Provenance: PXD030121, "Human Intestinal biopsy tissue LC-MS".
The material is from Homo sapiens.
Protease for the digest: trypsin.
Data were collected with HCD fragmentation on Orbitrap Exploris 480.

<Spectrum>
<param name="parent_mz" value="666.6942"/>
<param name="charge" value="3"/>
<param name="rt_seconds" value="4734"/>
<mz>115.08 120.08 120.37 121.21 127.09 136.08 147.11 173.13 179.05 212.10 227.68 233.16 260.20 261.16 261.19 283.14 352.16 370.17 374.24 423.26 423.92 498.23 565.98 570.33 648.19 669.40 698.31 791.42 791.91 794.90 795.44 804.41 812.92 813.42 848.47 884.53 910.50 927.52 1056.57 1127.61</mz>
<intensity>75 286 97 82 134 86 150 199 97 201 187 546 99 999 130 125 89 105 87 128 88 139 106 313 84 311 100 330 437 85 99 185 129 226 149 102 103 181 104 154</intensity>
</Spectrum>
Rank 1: FLIPNASQAESK[Carbamyl]VFYLK 90%
Modified residues: carbamylation on K12; Molecular formula: C94H144N22O26; Calculated mass: 1997.0622 Da; Error: -0.7 ppm; Matched intensity: 62%; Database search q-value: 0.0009; Protein match: 14-3-3 protein zeta/delta (YWHAZ, P63104); Protein positions: 104-120; Organism: Homo sapiens; Observed mass: 1997.061 Da
Identified fragments: 147.11 y1, 260.20 y2, 423.26 y3, 570.33 y4, 669.40 y5, 927.52 y7, 1056.57 y8, 1127.61 y9, 812.92 y14 2+, 261.16 b2, 374.24 b3, 910.50 y7-NH3, 804.41 y14-NH3 2+, 233.16 a2, 212.10 int. PN, 283.14 int. PNA, 370.17 int. PNAS, 120.08 Imm-F, 136.08 Imm-Y, 813.42 y14 2+ 13C